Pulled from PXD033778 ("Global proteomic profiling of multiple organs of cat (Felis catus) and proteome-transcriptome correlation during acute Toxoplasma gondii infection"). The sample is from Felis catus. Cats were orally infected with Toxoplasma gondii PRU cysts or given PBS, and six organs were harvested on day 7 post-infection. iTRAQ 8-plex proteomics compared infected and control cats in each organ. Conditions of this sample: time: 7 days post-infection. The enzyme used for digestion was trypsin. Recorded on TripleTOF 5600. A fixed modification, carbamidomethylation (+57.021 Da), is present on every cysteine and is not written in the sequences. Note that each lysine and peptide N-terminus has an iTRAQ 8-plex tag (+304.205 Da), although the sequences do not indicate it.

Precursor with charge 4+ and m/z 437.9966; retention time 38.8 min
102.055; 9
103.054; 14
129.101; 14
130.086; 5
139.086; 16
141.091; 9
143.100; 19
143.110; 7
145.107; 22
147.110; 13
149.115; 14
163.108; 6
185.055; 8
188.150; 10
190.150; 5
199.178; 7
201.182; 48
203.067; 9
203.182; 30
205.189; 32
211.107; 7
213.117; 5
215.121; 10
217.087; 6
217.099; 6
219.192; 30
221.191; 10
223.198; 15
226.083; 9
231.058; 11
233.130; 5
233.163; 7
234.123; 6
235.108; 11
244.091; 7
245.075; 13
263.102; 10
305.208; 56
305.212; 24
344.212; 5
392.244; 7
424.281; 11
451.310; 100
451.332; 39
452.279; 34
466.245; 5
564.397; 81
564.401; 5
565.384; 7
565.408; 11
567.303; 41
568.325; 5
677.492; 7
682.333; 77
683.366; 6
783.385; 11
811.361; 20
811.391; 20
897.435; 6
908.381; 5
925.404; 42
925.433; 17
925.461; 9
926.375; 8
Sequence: FDDENFILK
How sure: 0.99
Modified residues: only the fixed ones; Molecular formula: C67[13C]14H125N17[15N]2O23; Calculated mass: 1747.9606 Da; Bonds covered: 8 of 8
Ion assignments: y1 451.310, b3 682.333, b2 567.303, b1 452.279, tag ion 305.212, b4 811.391, b5 925.433, a1 424.281, a4 783.385, immonium E 102.055, y3 677.492, y2 564.401, b5-NH3 908.381